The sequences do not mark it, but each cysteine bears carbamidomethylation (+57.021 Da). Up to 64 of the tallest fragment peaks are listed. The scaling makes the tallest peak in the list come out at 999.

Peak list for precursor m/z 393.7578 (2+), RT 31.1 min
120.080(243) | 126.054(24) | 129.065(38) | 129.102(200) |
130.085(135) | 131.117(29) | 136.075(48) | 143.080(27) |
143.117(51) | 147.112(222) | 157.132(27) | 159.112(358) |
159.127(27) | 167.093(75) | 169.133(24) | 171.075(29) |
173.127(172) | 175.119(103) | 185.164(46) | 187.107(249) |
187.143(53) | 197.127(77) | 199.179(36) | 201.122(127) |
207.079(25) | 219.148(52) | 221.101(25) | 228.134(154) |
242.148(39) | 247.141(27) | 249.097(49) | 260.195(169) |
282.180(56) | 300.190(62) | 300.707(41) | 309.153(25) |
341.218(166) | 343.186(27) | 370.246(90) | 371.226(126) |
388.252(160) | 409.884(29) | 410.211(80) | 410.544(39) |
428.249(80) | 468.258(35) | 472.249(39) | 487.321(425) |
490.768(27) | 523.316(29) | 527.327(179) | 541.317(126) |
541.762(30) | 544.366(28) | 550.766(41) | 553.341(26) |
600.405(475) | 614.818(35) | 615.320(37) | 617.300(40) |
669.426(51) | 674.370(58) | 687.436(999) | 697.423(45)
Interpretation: VSIVQLK - 0.99
Formula: C36H67N9O10
Monoisotopic mass: 785.5011 Da
Precursor error: -0.1 ppm
Explained intensity: 68%
Bond coverage: 6 of 6
Species: Caenorhabditis elegans
Observed mass: 785.501 Da
Stretches of unproven order: none
Fragment assignments:
120.080(243) [n/a] | 126.054(24) [n/a] | 129.065(38) [n/a] | 129.102(200) [y1-H2O] |
130.085(135) [y1-NH3] | 131.117(29) [n/a] | 136.075(48) [n/a] | 143.080(27) [n/a] |
143.117(51) [n/a] | 147.112(222) [y1] | 157.132(27) [n/a] | 159.112(358) [a2] |
159.127(27) [n/a] | 167.093(75) [n/a] | 169.133(24) [n/a] | 171.075(29) [n/a] |
173.127(172) [internal SI-CO] | 175.119(103) [n/a] | 185.164(46) [n/a] | 187.107(249) [b2] |
187.143(53) [n/a] | 197.127(77) [n/a] | 199.179(36) [n/a] | 201.122(127) [internal SI] |
207.079(25) [n/a] | 219.148(52) [n/a] | 221.101(25) [n/a] | 228.134(154) [internal VQ] |
242.148(39) [internal QL] | 247.141(27) [n/a] | 249.097(49) [n/a] | 260.195(169) [y2] |
282.180(56) [b3-H2O] | 300.190(62) [b3] | 300.707(41) [y5 2+] | 309.153(25) [n/a] |
341.218(166) [internal IVQ] | 343.186(27) [n/a] | 370.246(90) [y3-H2O] | 371.226(126) [y3-NH3] |
388.252(160) [y3] | 409.884(29) [n/a] | 410.211(80) [n/a] | 410.544(39) [n/a] |
428.249(80) [internal SIVQ] | 468.258(35) [n/a] | 472.249(39) [n/a] | 487.321(425) [y4] |
490.768(27) [n/a] | 523.316(29) [n/a] | 527.327(179) [n/a] | 541.317(126) [n/a] |
541.762(30) [n/a] | 544.366(28) [n/a] | 550.766(41) [n/a] | 553.341(26) [n/a] |
600.405(475) [y5] | 614.818(35) [n/a] | 615.320(37) [n/a] | 617.300(40) [n/a] |
669.426(51) [y6-H2O] | 674.370(58) [n/a] | 687.436(999) [y6] | 697.423(45) [n/a]

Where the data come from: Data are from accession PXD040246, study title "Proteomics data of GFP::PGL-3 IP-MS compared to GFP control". Organism of origin: Caenorhabditis elegans. Sample details: material: embryos; treatment: heat stress (26 °C); extract: GFP-Trap immunoprecipitation. The protease here was trypsin. Spectra were acquired by HCD fragmentation; the instrument was Orbitrap Exploris 480.